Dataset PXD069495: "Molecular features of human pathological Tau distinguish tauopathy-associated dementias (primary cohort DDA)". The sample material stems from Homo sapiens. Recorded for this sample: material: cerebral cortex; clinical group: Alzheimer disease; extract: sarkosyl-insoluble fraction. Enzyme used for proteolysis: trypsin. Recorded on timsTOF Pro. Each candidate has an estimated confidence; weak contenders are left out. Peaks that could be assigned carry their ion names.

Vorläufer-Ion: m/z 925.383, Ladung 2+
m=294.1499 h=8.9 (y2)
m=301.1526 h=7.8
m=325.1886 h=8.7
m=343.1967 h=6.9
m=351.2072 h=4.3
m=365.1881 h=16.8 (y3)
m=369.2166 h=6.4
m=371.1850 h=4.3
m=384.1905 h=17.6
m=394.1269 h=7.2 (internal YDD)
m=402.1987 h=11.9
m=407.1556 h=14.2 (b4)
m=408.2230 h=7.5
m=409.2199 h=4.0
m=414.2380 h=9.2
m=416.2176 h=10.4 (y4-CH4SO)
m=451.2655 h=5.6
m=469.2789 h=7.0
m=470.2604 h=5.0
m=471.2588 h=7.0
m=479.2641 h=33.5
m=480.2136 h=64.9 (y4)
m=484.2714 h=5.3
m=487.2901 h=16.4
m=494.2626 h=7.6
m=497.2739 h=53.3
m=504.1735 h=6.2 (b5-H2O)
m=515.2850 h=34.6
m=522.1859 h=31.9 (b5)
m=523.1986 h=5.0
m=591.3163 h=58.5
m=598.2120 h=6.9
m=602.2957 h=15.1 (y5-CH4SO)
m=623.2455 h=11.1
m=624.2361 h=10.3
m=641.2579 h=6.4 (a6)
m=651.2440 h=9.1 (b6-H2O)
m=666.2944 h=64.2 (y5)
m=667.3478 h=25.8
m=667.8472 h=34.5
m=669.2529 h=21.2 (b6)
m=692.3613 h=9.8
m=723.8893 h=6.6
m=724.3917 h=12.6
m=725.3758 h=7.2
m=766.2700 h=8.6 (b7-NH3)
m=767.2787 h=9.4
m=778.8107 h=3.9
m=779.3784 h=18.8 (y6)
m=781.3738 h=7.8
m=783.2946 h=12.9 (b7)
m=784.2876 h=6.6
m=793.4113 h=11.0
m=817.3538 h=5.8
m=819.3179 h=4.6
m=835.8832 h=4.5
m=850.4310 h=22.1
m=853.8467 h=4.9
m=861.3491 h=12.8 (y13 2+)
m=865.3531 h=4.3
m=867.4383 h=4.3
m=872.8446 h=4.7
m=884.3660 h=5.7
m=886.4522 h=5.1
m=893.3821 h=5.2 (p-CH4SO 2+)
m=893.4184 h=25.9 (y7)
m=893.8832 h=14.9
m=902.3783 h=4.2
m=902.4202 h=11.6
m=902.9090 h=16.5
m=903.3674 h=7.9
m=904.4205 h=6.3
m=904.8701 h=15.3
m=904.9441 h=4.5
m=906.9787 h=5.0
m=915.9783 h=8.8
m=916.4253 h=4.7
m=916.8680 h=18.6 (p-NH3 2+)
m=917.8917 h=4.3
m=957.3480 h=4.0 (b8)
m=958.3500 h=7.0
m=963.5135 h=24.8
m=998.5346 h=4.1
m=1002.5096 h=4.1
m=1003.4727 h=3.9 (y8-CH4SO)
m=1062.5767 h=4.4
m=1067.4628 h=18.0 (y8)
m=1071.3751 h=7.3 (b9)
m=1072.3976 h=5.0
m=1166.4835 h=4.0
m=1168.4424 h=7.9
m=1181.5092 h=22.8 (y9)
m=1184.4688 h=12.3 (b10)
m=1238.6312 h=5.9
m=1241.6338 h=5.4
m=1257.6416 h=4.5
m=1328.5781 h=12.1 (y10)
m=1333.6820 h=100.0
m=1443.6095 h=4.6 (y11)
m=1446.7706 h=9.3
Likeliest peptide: AGYDDFNC[Propionamide]NIWDAM[Oxidation]K (prob. 99%)
PTMs: propionamide on C8 and oxidation on M14
Elemental formula: C80H112N20O27S2
Theoretical neutral mass: 1848.7447 Da
Intensity explained: 35%
Bonds covered: 11 of 14
Measured neutral mass: 1848.751 Da